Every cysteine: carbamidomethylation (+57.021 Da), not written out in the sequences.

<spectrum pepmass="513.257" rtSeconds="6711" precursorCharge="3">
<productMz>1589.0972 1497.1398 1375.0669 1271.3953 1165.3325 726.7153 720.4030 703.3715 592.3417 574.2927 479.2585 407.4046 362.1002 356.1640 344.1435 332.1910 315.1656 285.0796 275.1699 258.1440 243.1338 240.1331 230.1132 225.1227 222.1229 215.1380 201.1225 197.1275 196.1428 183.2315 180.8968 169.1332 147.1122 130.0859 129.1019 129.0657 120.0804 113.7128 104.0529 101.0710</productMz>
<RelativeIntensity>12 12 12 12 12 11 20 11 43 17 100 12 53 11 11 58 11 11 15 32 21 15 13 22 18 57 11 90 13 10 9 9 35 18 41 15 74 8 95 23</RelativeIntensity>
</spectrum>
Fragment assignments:
479.26: y4
104.05: M immonium
120.08: F immonium
332.19: y3
215.14: a2
362.10: internal MDD
592.34: y5
129.10: y1-H2O
147.11: y1
258.14: y2-NH3
101.07: Q immonium
225.12: b2-H2O
243.13: b2
720.40: y6
130.09: y1-NH3
240.13: y4++
275.17: y2
230.11: internal TQ
356.16: b3-H2O
703.37: y6-NH3
315.17: y3-NH3
344.14: internal DDL
Call: ELMDDLTQIFGQK (prob. 99%)
Molecular formula: C67H108N16O23S | Backbone bonds with an ion: 7 of 12 | Observed mass: 1536.749 Da | Order not fixed by the main ion series: E1-L2, M3-T7

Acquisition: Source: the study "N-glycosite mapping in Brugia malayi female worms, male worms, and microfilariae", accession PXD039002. Sample: Brugia malayi. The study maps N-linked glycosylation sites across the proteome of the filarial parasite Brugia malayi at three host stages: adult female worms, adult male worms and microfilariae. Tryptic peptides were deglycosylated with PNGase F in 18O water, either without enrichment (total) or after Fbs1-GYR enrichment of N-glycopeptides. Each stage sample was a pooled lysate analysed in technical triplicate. Conditions of this sample: material: whole worms; time: adult female; treatment: PNGase F deglycosylation in 18O water; extract: total tryptic peptides (no enrichment). The protease used was trypsin. Mass spectrometer: Q Exactive. Fragmentation method: HCD.